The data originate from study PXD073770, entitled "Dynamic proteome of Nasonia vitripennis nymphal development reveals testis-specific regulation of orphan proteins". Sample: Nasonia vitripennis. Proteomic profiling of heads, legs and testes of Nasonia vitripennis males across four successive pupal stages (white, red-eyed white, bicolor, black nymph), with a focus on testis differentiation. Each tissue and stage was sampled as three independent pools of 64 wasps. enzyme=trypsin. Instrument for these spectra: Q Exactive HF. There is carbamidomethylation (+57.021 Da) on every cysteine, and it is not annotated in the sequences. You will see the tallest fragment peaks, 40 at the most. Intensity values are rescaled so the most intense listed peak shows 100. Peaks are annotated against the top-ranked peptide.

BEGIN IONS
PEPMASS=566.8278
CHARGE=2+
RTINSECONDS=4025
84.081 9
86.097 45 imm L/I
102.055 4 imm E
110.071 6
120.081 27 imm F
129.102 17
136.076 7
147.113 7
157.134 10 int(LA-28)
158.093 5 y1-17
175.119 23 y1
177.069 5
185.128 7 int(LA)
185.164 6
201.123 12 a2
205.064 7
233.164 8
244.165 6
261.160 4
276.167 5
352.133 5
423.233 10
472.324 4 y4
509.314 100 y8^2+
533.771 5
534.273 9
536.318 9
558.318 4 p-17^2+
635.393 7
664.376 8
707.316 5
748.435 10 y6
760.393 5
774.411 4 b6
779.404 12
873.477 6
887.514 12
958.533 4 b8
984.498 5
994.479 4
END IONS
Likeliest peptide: DIRFELLAR (confident, 99%)
Modifications: none
Molecular formula: C51H85N15O14
Calculated monoisotopic mass: 1131.6400 Da
Precursor mass error: +0.9 ppm
Intensity explained: 58%
Bonds covered: 5 of 8
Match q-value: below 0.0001
Protein match: 26S proteasome regulatory subunit 7 (100113655, A0A7M7G840)
Protein's organism: Nasonia vitripennis
Residues whose order the peaks leave open: I2-R3, F4-E5, L7-A8
Another precursor seems to contribute: M[+15.9949]GFDQLFTR, charge 2, m/z 565.77; its peaks: 205.064: b2, 276.167: y2, 352.133: b3, 423.233: y3, 536.318: y4, 664.376: y5, 779.404: y6